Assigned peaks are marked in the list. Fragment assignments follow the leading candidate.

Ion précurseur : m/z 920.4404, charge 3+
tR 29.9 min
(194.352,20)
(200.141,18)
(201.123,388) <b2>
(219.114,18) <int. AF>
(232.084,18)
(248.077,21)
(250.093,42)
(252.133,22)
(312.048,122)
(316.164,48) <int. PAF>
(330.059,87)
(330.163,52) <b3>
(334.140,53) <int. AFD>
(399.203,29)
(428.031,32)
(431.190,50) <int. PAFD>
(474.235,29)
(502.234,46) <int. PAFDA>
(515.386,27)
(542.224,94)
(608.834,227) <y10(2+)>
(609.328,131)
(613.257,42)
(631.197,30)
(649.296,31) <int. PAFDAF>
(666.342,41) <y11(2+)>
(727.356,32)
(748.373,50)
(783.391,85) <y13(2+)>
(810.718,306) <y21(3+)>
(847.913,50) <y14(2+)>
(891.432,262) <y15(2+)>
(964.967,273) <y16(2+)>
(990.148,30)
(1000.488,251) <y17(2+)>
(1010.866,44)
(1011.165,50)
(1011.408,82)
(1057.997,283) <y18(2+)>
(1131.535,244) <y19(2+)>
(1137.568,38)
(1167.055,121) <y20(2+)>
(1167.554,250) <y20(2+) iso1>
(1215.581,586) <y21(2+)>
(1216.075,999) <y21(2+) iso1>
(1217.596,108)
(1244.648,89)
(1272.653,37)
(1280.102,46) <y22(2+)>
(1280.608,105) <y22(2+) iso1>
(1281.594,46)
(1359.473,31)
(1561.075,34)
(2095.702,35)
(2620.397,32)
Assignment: SLEPAFDAFSEAYDSGRQQVVWTR - very high
Modified residues: none | Precursor error: +0.2 ppm | Cleavages seen: 12 of 23 | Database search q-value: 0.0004 | Measured neutral mass: 2758.299 Da | Order not fixed by the main ion series: S1-L2, A12-Y13, S15-R24

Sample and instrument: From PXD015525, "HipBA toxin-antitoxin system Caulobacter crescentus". Sample species: Caulobacter vibrioides NA1000. Cells lysed by pressure disruption, TCA/acetone protein precipitation, Lys-C/trypsin digestion, SCX fractionation, Fe-IMAC phosphopeptide enrichment; nano-LC C18 reversed phase, Q Exactive data-dependent MS/MS, positive mode. Conditions of this sample: strain: NA1000; material: cells; genotype: wild type; time: exponential phase; medium: PYE; extract: SCX fraction, IMAC phosphopeptide enrichment. Digestion protease: trypsin. Instrument = Q Exactive; fragmentation = HCD.